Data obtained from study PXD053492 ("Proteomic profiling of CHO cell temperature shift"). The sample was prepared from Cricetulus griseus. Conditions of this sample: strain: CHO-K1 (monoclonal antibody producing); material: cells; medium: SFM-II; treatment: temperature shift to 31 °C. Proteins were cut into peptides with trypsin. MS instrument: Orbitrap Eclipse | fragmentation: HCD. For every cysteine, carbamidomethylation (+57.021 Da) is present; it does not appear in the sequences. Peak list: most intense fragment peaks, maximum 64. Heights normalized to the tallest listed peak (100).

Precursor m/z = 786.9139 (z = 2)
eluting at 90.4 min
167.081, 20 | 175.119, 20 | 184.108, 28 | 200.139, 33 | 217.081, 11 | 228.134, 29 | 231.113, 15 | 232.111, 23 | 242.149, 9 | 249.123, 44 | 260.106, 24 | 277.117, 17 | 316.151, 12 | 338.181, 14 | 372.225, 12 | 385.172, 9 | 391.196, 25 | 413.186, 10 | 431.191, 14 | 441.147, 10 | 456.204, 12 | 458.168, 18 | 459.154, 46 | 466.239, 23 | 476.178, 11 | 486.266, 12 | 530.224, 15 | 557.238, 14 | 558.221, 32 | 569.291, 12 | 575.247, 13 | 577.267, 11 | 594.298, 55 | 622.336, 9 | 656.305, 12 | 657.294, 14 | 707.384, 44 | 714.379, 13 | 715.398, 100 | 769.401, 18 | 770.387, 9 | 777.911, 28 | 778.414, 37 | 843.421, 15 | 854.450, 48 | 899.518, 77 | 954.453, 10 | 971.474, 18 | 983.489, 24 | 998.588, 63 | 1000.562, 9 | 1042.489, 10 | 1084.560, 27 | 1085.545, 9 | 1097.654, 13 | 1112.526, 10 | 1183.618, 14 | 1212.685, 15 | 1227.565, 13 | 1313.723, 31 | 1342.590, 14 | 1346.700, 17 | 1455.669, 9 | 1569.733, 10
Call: QMTDVVLAPATDALK
Chance of being right: 90%
Elemental formula: C68H117N17O23S
Monoisotopic mass: 1571.8229 Da
Mass error: -6.1 ppm
Explained intensity: 45%
Bonds covered: 6 of 14
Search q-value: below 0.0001
Order not shown by the fragments: Q1-M2, L7-A8, P9-K15
Peak assignments: 217.08 -> int(TD) | 232.11 -> a2 | 260.11 -> b2 | 316.15 -> int(TDV) | 385.17 -> int(PATD) | 458.17 -> b4-H2O | 459.15 -> b4-NH3 | 476.18 -> b4 | 557.24 -> b5-H2O | 558.22 -> b5-NH3 | 569.29 -> int(PATDAL) | 575.25 -> b5 | 656.31 -> b6-H2O | 657.29 -> b6-NH3 | 714.38 -> y14-NH3^2 | 715.40 -> y7 | 777.91 -> precursor-H2O^2 | 778.41 -> precursor-H2O^2 iso1 | 899.52 -> y9 | 998.59 -> y10 | 1097.65 -> y11 | 1212.69 -> y12 | 1313.72 -> y13
Probable second peptide in the scan: EFATVDKNLDDEEFLQQYR (3+, m/z 787.37): 175.12 -> y1 | 277.12 -> b2 | 338.18 -> y2 | 466.24 -> y3 | 594.30 -> y4 | 707.38 -> y5 | 854.45 -> y6 | 983.49 -> y7 | 1227.57 -> y9 | 1342.59 -> y10 | 1455.67 -> y11